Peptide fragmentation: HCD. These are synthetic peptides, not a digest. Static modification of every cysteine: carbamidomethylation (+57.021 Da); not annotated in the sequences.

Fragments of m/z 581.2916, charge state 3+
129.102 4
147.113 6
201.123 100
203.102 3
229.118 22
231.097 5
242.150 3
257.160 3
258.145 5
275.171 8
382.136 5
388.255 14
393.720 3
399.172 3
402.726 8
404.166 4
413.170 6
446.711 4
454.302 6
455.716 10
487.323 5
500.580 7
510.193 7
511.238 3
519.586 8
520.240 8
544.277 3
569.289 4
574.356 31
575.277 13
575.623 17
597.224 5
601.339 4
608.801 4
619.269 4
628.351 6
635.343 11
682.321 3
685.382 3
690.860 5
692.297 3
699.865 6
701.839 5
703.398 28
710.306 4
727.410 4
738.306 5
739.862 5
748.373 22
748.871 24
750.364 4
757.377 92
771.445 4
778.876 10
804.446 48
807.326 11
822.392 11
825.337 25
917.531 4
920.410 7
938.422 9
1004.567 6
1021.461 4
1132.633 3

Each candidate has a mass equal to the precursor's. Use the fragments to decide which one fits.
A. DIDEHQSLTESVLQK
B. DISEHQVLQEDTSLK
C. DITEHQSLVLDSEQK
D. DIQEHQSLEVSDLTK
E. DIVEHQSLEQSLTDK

DIDEHQSLTESVLQK, listed as A.

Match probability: 99%
Explained peaks: 129.10 y1-H2O, 147.11 y1, 201.12 a2, 203.10 TE-CO internal, 229.12 b2, 231.10 TE internal, 242.15 LQ internal, 257.16 y2-H2O, 258.15 y2-NH3, 275.17 y2, 382.14 DEH internal, 388.26 y3, 393.72 y7-H2O++, 402.73 y7++, 404.17 b7-H2O++, 413.17 b7++, 487.32 y4, 510.19 DEHQ internal, 511.24 b9-H2O++, 520.24 b9++, 574.36 y5, 619.27 b11-H2O++, 635.34 y11++, 685.38 y6-H2O, 690.86 y12-H2O++, 699.87 y12++, 703.40 y6, 710.31 a6, 738.31 b6, 748.37 y13-H2O++, 748.87 y13-NH3++, 757.38 y13++, 804.45 y7, 807.33 b7-H2O, 825.34 b7, 917.53 y8, 920.41 b8-H2O, 938.42 b8, 1004.57 y9, 1021.46 b9-H2O